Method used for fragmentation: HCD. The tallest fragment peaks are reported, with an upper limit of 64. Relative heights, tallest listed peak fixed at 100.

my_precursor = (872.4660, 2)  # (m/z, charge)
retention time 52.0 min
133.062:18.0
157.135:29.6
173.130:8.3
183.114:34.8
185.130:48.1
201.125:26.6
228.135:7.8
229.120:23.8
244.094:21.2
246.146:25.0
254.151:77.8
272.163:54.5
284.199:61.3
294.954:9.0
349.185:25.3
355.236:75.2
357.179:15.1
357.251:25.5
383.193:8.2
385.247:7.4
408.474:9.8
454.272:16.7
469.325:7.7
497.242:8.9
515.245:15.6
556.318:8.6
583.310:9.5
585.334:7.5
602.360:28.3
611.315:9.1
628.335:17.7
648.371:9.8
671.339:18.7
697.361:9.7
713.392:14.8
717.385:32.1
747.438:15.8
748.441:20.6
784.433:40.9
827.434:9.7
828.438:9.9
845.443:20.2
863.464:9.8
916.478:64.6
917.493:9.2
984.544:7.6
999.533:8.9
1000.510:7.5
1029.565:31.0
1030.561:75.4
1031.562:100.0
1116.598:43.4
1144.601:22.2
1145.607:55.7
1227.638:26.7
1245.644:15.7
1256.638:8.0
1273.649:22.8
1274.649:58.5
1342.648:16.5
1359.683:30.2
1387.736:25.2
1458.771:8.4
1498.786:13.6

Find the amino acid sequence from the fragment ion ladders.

In neutral form, the 2+ precursor at m/z 872.4660 has a mass of 1742.917 Da.

Take water plus a proton (19.018) as the start and read the y series from the C-terminus:
y1 133.062: +114.044 = N
y2 246.146: +113.084 = L/I
y(n) 602.360: +356.214 = a stretch of undetermined residues
y(n) 717.385: +115.025 = D
y(n) 845.443: +128.058 = Q
y(n) 916.478: +71.035 = A
y(n) 1029.565: +113.087 = L/I
y(n) 1116.598: +87.033 = S
y(n) 1245.644: +129.046 = E
y(n) 1359.683: +114.039 = N
Delta mass, final y ion to intact peptide (MH+): 384.24 = a stretch of undetermined residues

b ladder from the N-terminus, baseline proton = 1.007:
b2 201.125: +200.118 = maybe L/I + S, or T + V; order not shown
b3 272.163: +71.038 = A
b4 385.247: +113.084 = L/I
b6 628.335: +243.088 = maybe D + Q, or E + N, or G + W; order not shown
b(n) 1498.786: +870.451 = a stretch of undetermined residues
What is left from the last b ion to MH+ less water: 227.13 = maybe A + R, or L/I + N, or Q + V; order not shown

These singly charged ions give only part of the sequence: {200.118}ALNESLAQD{356.214}LN. L stands for leucine or isoleucine, which have the same mass.

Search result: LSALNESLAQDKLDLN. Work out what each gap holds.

200.118 Da is LS, whose residues add up to 200.116.
356.214 Da is KLD, whose residues add up to 356.206.
The peptide's calculated mass is 1742.905 Da.

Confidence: 99%
Peak annotations: y1 133.062, internal-AL-CO 157.135, a2 173.130, b2-H2O 183.114, internal-AL 185.130, b2 201.125, y2-H2O 228.135, y2-NH3 229.120, internal-NE 244.094, y2 246.146, b3-H2O 254.151, b3 272.163, internal-LNE 357.179, a4 357.251, b4 385.247, y5-NH3 585.334, y5 602.360, b6 628.335, y12-H2O++ 671.339, b7-H2O 697.361, y6 717.385, y7-H2O 827.434, y7-H2O iso1 828.438, y7 845.443, precursor-H2O++ 863.464, y8 916.478, y9 1029.565, y10 1116.598, y11-H2O 1227.638, y11 1245.644, y12-NH3 1342.648, y12 1359.683, b14 1498.786